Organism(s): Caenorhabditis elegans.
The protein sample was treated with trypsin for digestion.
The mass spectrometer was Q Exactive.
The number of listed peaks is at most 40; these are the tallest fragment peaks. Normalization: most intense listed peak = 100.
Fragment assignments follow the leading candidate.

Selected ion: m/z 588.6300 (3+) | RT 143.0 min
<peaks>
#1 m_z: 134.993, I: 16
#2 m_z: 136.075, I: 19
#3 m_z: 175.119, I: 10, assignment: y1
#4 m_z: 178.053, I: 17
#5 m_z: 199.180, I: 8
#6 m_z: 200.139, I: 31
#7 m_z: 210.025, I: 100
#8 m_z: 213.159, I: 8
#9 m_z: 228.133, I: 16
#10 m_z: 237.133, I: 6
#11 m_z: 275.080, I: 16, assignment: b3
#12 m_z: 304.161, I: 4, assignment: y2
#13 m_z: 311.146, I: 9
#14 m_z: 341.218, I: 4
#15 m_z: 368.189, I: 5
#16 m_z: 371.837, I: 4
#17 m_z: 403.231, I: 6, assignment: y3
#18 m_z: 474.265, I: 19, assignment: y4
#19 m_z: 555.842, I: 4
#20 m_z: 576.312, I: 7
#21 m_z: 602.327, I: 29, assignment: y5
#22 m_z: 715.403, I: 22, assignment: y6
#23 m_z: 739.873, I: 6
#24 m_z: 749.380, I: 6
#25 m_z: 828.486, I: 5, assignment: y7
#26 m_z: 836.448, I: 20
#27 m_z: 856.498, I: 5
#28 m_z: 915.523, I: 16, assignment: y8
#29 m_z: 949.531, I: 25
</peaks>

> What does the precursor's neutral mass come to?
Take the m/z, subtract 1.00728, multiply what remains by 3, and you get 1762.868 Da.

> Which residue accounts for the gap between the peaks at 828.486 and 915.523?
The match is serine (S): gap 87.037, residue mass 87.032.

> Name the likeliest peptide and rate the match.
GGC(+57.02)IEFGQSLLQAVER
How sure: confident

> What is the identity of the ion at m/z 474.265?
The peak at m/z 474.265 is assigned to y4, which represents the last 4 residues (AVER), charge 1+.

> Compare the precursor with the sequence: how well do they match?
Compared with the calculated m/z (588.6297), the error amounts to +0.5 ppm.